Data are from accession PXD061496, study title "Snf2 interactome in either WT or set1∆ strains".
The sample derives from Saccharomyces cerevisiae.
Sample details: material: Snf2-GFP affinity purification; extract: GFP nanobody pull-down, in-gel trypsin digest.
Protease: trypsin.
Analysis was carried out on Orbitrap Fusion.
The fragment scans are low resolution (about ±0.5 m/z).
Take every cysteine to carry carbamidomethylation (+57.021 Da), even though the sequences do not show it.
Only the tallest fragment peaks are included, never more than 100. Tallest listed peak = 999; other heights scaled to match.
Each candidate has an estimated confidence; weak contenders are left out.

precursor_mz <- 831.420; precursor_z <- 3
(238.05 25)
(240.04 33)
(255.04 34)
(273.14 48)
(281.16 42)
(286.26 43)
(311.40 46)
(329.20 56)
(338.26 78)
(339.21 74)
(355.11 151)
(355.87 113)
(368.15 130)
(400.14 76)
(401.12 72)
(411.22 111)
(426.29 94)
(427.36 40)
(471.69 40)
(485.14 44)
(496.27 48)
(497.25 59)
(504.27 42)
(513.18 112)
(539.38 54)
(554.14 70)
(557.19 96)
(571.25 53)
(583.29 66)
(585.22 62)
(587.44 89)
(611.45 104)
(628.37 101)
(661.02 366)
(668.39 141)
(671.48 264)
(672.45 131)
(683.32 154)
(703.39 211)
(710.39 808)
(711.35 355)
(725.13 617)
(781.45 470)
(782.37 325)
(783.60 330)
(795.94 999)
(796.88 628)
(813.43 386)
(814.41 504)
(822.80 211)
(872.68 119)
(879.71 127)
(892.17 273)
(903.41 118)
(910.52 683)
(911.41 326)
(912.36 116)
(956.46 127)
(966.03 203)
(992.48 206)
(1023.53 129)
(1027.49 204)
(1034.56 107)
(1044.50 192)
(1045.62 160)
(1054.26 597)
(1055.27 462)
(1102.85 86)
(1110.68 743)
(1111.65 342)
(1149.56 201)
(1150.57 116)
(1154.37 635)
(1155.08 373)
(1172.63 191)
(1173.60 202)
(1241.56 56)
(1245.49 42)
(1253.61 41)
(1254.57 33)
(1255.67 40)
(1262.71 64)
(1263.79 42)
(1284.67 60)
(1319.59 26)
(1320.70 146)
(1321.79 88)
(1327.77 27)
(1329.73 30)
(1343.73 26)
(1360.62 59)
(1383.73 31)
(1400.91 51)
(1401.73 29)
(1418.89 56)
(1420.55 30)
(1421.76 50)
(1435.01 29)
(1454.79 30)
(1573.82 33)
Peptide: GQSISNENDVKPISIEAPQFYR (almost certain, 98%)
Elemental formula: C109H170N30O37; Monoisotopic mass: 2491.2343 Da; Bond coverage: 11 of 21; Organism: Saccharomyces cerevisiae; Specificity: one end was not made by the enzyme
Peak labels: 710.39 y5; 1110.68 y9 or y19++; 910.52 y7; 1154.37 y20++; 725.13 y12++; 1054.26 y18++; 781.45 y6; 813.43 b8-NH3; 661.02 y11++; 711.35 y5 isotope; 911.41 y7 isotope; 892.17 b17++; 703.39 y18+++; 1027.49 b10-NH3; 1044.50 b10; 1172.63 b11; 1045.62 b10 isotope; 1320.70 y11; 368.15 b4-H2O; 1023.53 y8; 1321.79 y11 isotope; 338.26 y2; 273.14 b3; 485.14 y3